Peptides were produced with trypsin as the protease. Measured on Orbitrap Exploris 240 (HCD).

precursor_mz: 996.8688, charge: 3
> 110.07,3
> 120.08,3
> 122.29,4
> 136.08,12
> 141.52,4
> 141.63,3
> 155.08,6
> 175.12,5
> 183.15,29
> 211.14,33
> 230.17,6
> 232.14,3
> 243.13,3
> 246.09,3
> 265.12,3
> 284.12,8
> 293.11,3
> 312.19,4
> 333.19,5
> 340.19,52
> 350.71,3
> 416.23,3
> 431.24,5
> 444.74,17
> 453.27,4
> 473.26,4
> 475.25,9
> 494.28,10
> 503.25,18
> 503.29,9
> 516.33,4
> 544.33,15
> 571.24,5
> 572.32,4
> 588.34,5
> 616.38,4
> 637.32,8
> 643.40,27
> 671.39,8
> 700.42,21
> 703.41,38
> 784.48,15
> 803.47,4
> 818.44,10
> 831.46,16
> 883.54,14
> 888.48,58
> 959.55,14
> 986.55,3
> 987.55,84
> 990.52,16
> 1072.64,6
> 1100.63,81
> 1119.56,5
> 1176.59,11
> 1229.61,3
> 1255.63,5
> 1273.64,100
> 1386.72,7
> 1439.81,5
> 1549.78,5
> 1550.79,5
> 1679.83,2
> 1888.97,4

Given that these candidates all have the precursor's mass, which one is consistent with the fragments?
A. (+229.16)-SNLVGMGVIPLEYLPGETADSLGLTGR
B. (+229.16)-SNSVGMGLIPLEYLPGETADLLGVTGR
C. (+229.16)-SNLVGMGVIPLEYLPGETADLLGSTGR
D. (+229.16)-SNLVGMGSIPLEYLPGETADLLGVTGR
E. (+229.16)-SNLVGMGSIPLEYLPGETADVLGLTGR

Final answer: A, (+229.16)-SNLVGMGVIPLEYLPGETADSLGLTGR. Match counts for b and y ions: 24 for A, 4 for B, 22 for C, 9 for D and 11 for E.

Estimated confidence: 99%
Marked peaks: {"y1": 175.12, "y2": 232.14, "y3": 333.19, "y5": 503.29, "y6": 616.38, "y7": 703.41, "y8": 818.44, "y10": 990.52, "y11": 1119.56, "y12": 1176.59, "y13": 1273.64, "y13++": 637.32, "y14": 1386.72, "y15": 1549.78, "y18": 1888.97, "b2": 431.24, "b3": 544.33, "b4": 643.40, "b5": 700.42, "b6": 831.46, "b7": 888.48, "b8": 987.55, "b9": 1100.63, "b12": 1439.81, "y13-H2O": 1255.63, "a3": 516.33, "a6": 803.47, "a8": 959.55, "a9": 1072.64, "int PG": 155.08, "int IP-CO": 183.15, "int IP": 211.14, "int LE": 243.13, "int GMG": 246.09, "int EY-CO": 265.12, "int PGE": 284.12, "int EY": 293.11, "int PLE": 340.19, "int IPLE": 453.27, "int PLEY": 503.25, "int PGETAD": 571.24, "imm(Y)": 136.08, "tag ion": 230.17, "y15 13C": 1550.79}